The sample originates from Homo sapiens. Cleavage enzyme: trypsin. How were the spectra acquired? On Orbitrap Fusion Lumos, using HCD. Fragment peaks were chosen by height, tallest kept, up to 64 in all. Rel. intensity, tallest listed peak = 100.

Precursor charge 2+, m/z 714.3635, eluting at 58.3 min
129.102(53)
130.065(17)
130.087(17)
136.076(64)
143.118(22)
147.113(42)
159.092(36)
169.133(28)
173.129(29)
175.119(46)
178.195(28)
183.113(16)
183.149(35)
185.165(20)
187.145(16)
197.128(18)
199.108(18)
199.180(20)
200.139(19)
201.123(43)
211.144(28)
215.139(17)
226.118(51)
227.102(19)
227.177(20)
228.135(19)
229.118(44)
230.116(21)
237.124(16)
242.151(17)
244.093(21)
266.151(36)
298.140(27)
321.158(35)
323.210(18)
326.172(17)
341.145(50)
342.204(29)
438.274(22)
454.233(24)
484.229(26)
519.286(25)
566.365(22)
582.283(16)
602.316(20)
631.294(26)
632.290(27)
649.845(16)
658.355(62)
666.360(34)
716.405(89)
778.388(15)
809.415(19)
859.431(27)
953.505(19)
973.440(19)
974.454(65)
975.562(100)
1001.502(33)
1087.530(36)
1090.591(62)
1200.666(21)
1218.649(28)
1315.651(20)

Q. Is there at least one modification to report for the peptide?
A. Yes. What should be reported: propionamide on C10.

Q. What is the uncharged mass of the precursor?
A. The calculation (m/z − 1.00728) × 2 returns 1426.712 Da.

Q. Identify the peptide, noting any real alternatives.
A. LDLLDQVFYC[Propionamide]K 90%

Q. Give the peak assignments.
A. 129.102 y1-H2O; 130.087 y1-NH3; 136.076 imm Y; 147.113 y1; 201.123 a2; 229.118 b2; 321.158 y2; 342.204 b3; 484.229 y3; 631.294 y4; 973.440 y7